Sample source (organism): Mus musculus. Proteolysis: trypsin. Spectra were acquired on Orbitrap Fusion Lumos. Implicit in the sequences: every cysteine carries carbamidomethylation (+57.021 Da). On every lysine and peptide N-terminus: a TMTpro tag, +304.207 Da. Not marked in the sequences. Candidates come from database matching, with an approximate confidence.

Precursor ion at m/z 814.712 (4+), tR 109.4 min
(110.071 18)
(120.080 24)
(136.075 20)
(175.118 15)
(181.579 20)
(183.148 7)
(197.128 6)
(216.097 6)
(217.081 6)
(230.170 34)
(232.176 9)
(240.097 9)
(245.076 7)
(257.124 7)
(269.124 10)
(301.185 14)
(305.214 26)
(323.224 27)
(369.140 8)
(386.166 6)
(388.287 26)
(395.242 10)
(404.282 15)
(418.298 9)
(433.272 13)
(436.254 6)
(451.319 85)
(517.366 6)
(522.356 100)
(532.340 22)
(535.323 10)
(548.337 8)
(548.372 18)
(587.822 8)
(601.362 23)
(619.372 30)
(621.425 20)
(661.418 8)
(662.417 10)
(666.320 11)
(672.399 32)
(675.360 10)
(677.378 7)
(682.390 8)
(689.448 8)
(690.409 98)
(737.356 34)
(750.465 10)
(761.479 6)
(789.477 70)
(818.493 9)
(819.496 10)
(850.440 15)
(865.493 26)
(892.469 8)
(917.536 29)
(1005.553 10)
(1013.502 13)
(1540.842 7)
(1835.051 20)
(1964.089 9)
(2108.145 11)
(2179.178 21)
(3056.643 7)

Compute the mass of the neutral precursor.
The neutral mass is 3254.819 Da, from (m/z − 1.00728) × 4.

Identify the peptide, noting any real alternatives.
GAVSAVQQELDKESGALVDEVAK (confidence 0.99)

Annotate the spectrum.
451.32: y1+, 522.36: y2+, 621.43: y3+, 750.47: y4+, 865.49: y5+, 433.27: b2+, 532.34: b3+, 619.37: b4+, 690.41: b5+, 789.48: b6+, 917.54: b7+, 1835.05: b12+, 1964.09: b13+, 2108.15: b15+, 2179.18: b16+, 601.36: b4-H2O+, 672.40: b5-H2O+, 662.42: a5+, 761.48: a6+, 216.10: internal SGA, 217.08: internal ES, 245.08: internal DE, 257.12: internal QQ, 386.17: internal QQE, 548.34: internal DK, 661.42: internal LDK, 677.38: internal DKE, 305.21: whole tag

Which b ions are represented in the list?
b2, b3, b4, b5, b6, b7, b12, b13, b15 and b16.

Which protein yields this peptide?
Methionine aminopeptidase 2 (Metap2, O08663), residues 47 to 69.

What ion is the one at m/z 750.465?
m/z 750.465 is y4+: the last 4 residues (EVAK), charge 1+.